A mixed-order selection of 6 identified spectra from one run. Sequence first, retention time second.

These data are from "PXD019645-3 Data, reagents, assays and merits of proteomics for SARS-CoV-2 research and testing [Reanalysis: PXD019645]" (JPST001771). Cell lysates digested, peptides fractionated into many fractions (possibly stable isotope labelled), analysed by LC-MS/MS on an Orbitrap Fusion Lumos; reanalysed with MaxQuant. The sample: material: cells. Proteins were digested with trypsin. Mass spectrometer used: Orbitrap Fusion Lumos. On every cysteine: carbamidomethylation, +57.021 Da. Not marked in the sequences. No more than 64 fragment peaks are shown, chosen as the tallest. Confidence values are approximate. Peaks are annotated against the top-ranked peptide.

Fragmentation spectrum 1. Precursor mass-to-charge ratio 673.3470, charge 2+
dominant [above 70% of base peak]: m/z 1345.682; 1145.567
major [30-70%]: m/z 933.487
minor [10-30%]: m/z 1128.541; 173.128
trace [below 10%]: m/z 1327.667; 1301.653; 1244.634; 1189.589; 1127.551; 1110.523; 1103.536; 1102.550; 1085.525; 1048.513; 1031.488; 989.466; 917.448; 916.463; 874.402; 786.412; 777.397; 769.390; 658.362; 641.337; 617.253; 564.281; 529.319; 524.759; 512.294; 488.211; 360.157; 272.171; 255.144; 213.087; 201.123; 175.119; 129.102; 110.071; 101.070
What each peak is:
1145.57  y9
1345.68  parent
933.49  y7
1128.54  y9-NH3
173.13  a2
272.17  y2
213.09  int. PD
529.32  y4
201.12  b2
1031.49  y8-NH3
916.46  y7-NH3
1244.63  y10
769.39  y6-NH3
1048.51  y8
360.16  int. PDF
488.21  int. PDFQ
512.29  y4-NH3
641.34  y5-NH3
658.36  y5
786.41  y6
175.12  y1
524.76  y8²⁺
1127.55  y9-H2O
564.28  y9-H2O²⁺
617.25  int. PDFQE
255.14  y2-NH3
101.07  Q immonium
Peptide candidates:
1) TVPDFQETRPR [99%]
RT (min): 6.5

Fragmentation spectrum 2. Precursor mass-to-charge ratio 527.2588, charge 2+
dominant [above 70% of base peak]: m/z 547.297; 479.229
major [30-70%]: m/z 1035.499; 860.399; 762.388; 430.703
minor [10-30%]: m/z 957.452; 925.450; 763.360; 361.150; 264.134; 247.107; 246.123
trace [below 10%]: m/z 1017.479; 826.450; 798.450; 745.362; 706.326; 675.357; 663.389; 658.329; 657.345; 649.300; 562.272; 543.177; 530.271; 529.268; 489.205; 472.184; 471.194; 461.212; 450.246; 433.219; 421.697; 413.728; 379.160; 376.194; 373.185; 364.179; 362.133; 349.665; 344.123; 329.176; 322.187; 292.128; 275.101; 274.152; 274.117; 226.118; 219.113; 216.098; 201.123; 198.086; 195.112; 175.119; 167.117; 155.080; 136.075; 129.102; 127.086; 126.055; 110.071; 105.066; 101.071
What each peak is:
547.30  y4
762.39  y6
264.13  a2
925.45  y7
361.15  b3-H2O
675.36  y5
136.08  Y immonium
175.12  y1
530.27  y4-NH3
274.12  b2-H2O
658.33  y5-NH3
322.19  y2
275.10  b2-NH3
101.07  a1
489.21  b4-H2O
362.13  b3-NH3
379.16  b3
274.15  y4²⁺
450.25  y3
745.36  y6-NH3
373.19  y6-NH3²⁺
292.13  b2
433.22  y3-NH3
Peptide candidates:
1) QYSQPQFR [99%]
RT (min): 5.4

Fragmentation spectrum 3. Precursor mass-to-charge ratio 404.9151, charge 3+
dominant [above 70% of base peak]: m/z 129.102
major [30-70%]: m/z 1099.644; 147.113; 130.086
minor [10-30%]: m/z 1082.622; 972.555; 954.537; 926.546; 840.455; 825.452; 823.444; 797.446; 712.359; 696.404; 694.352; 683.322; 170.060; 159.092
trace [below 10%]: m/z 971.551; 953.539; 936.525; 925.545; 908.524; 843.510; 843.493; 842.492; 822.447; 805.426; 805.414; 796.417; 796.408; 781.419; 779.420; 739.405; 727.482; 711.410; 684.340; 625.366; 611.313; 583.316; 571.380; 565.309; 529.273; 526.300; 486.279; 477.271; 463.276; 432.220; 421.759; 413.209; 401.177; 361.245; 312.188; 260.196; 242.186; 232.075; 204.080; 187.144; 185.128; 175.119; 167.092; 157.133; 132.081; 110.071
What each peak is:
129.10  y1-H2O
1099.64  y9
147.11  y1
130.09  y1-NH3
1082.62  y9-NH3
260.20  y2
711.41  a6
486.28  y8²⁺
727.48  y6
925.55  a8
971.55  y8
401.18  int. EDR
529.27  int. KEDR
739.41  b6
361.25  y3
953.54  b8
571.38  y5
477.27  b8²⁺
421.76  y7²⁺
242.19  b2
Peptide candidates:
1) IKEDRPITIK [99%]
RT (min): 3.9

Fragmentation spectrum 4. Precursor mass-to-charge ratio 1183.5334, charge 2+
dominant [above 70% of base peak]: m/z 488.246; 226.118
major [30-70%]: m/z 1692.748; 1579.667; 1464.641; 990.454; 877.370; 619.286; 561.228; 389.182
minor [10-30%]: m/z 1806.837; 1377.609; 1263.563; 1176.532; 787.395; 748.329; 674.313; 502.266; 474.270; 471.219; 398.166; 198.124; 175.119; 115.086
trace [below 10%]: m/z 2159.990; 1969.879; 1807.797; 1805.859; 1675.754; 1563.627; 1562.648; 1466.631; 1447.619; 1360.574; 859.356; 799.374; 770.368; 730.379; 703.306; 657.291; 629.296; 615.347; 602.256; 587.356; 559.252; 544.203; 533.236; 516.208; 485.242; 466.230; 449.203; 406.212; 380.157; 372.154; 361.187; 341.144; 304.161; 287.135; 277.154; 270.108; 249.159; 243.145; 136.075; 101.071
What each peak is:
226.12  int. PQ
488.25  y4
389.18  int. PQY
1579.67  y13
1464.64  y12
619.29  y5
1692.75  y14
877.37  y7
561.23  b5
990.45  y8
748.33  y6
674.31  b6
1263.56  y10
502.27  int. PQYL
1176.53  y9
1377.61  y11
175.12  y1
471.22  y4-NH3
398.17  b4
787.40  b7
198.12  int. PQ-CO
287.14  y2-NH3
657.29  b6-NH3
277.15  int. YL
615.35  int. PQYLL
249.16  int. YL-CO
544.20  b5-NH3
730.38  int. PQYLLD
859.36  y7-H2O
1447.62  y12-NH3
1360.57  y11-NH3
602.26  y5-NH3
1562.65  y13-NH3
136.08  Y immonium
770.37  b7-NH3
341.14  int. DPQ
270.11  b3
533.24  a5
380.16  b4-H2O
101.07  Q immonium
304.16  y2
Peptide candidates:
1) GDPQYLLDSNSWIEEMPSER [99%]
RT (min): 15.0

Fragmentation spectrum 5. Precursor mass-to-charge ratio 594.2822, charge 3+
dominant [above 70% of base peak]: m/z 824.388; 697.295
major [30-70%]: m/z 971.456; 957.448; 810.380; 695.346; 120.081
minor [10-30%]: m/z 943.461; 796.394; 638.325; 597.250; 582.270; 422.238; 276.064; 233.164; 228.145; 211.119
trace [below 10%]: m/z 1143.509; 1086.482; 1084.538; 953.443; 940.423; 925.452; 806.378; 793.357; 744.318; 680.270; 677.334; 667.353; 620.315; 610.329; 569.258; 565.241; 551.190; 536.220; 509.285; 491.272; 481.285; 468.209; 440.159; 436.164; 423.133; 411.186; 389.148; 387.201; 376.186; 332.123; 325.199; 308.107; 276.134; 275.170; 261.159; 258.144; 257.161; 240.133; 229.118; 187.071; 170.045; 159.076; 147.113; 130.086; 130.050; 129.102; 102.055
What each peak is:
824.39  b8
697.30  y5
120.08  F immonium
971.46  b9
810.38  y6
695.35  b7
957.45  y7
796.39  a8
582.27  y4
638.33  b6
943.46  a9
211.12  b2-NH3
228.15  b2
233.16  int. FI-CO
422.24  y3
276.06  int. DC
597.25  int. PPSEGE
509.29  b5
258.14  y2-NH3
102.06  E immonium
680.27  y5-NH3
610.33  a6
275.17  y2
147.11  y1
806.38  b8-H2O
953.44  b9-H2O
491.27  b5-H2O
187.07  int. EG
389.15  int. IDC
1084.54  b10
257.16  y2-H2O
677.33  b7-H2O
423.13  int. DCF
130.09  y1-NH3
667.35  a7
129.10  y1-H2O
436.16  int. CFQ
793.36  y6-NH3
276.13  int. FQ
620.32  b6-H2O
411.19  int. PPSE
1143.51  y9
261.16  int. FI
325.20  b3
481.29  a5
565.24  y4-NH3
159.08  int. EG-CO
1086.48  y8
468.21  int. PPSEG
940.42  y7-NH3
229.12  int. ID
551.19  int. DCFQ
308.11  int. CF
536.22  int. FIDC
376.19  int. FID
Peptide candidates:
1) ARPPSEGEFIDCFQK [99%]
RT (min): 8.7

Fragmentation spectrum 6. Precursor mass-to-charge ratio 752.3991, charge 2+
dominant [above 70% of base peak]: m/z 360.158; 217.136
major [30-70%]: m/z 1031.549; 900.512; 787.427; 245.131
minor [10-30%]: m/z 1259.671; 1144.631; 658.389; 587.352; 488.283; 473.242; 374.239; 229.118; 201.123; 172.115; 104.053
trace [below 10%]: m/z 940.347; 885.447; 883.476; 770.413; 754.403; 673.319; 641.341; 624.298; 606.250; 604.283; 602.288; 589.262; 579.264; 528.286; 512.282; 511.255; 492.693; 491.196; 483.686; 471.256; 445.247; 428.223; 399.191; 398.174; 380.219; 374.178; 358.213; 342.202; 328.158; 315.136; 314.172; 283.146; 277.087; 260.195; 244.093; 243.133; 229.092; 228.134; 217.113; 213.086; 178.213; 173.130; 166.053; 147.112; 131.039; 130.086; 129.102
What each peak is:
360.16  b3
217.14  a2
900.51  y8
787.43  y7
245.13  b2
1031.55  y9
488.28  y4
104.05  M immonium
658.39  y6
473.24  b4
587.35  y5
229.12  int. LD
1259.67  y11
1144.63  y10
201.12  int. LD-CO
374.24  y3
445.25  a4
471.26  y4-NH3
229.09  int. NN
342.20  int. LDL
147.11  y1
604.28  b5
314.17  int. LEA
260.20  y2
328.16  int. VNN
883.48  y8-NH3
770.41  y7-NH3
228.13  int. NI
243.13  int. LE
129.10  y1-H2O
130.09  y1-NH3
358.21  int. LML
Peptide candidates:
1) MLDLMLEAVNNIK [99%]
RT (min): 15.8